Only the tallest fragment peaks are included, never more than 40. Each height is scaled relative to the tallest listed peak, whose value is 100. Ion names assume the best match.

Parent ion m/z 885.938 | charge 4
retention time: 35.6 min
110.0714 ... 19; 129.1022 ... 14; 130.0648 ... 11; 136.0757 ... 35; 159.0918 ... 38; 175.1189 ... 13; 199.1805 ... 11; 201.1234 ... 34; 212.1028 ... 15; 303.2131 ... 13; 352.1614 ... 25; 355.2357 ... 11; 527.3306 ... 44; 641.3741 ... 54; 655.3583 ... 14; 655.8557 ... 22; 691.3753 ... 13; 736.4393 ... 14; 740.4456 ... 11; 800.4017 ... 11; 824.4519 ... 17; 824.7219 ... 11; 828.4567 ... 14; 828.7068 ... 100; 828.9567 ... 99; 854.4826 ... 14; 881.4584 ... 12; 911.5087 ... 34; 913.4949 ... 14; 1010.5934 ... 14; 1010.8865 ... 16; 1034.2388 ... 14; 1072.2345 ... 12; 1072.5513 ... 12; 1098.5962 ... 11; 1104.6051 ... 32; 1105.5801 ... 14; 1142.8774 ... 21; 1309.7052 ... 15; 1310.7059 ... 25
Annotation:
y1 +R	175.1189
y5	527.3306
y6 +N	641.3741
y7 +V	740.4456
y8 +N	854.4826
y9 +G	911.5087
b3 +ILQ	355.2357
a2	199.1805
imm. H	110.0714
imm. Y	136.0757
imm. W	159.0918
Top hit: ILQASTSEVYGDPMVHPQPETYWGNVNPVGVR, probability 0.60

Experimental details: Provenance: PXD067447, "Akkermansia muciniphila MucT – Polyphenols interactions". The material is from Akkermansia muciniphila ATCC BAA-835. Conditions of this sample: strain: MucT (ATCC BAA-835); material: cells; medium: basal medium; treatment: vehicle control; time: 21 h. Enzyme: trypsin. Tandem mass spectra were obtained on Orbitrap Exploris 480 by means of HCD fragmentation.